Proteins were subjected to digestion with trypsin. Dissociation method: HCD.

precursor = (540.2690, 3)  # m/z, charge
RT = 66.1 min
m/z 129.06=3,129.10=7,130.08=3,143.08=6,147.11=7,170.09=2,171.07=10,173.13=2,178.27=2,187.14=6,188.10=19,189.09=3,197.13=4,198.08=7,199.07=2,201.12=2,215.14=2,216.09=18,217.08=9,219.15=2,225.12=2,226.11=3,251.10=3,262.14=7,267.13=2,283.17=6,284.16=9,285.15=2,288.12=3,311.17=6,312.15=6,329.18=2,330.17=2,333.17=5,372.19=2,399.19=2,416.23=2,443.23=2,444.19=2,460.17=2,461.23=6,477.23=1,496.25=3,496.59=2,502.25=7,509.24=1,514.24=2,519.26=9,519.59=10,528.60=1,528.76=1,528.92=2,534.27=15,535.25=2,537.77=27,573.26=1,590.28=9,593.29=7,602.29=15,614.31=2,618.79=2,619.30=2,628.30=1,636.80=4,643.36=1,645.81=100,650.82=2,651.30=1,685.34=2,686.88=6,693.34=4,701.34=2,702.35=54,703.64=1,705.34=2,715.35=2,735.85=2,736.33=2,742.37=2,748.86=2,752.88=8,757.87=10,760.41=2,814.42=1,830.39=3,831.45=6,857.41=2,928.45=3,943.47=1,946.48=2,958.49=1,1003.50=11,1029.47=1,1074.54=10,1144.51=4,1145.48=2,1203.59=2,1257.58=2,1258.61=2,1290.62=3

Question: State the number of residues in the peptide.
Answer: It contains 15 residues.

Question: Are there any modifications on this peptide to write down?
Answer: Modifications to report: none.

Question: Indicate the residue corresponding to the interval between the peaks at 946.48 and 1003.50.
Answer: The peaks are 57.02 apart, matching glycine (G) with residue mass 57.02.

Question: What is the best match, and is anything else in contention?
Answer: NTISEAGDKLEQADK (prob. 99%)

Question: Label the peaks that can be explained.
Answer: a2 = 188.10; int(SE-CO) = 189.09; int(TI-H2O) = 197.13; b2-H2O = 198.08; b2-NH3 = 199.07; int(TI) = 215.14; b2 = 216.09; int(SE) = 217.08; y2 = 262.14; int(SEA) = 288.12; b3-H2O = 311.17; b3-NH3 = 312.15; b3 = 329.18; int(ISE) = 330.17; y3 = 333.17; int(AGDK) = 372.19; b4-NH3 = 399.19; y7²⁺ = 416.23; y4-H2O = 443.23; y4 = 461.23; y9²⁺ = 502.25; y10-H2O²⁺ = 528.76; prec-H2O³⁺ = 534.27; y10²⁺ = 537.77; y5-NH3 = 573.26; y5 = 590.28; y11-H2O²⁺ = 593.29; y11²⁺ = 602.29; y12-H2O²⁺ = 636.80; y12²⁺ = 645.81; y13-H2O²⁺ = 693.34; y13²⁺ = 702.35; y14²⁺ = 752.88; y7-NH3 = 814.42; y7 = 831.45; y8 = 946.48; y9 = 1003.50; y10 = 1074.54; y11 = 1203.59; y12 = 1290.62

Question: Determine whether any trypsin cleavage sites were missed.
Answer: Yes, 1; the enzyme did not cut after K9.

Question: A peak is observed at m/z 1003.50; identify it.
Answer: For m/z 1003.50, the assignment is y9: the last 9 residues (GDKLEQADK), charge 1+.

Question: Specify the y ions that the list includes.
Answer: y2, y3, y4, y5, y7, y8, y9, y10, y11, y12, y13 and y14.

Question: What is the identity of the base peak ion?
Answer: m/z 645.81 corresponds to y12²⁺, i.e. the last 12 residues (SEAGDKLEQADK), charge 2+.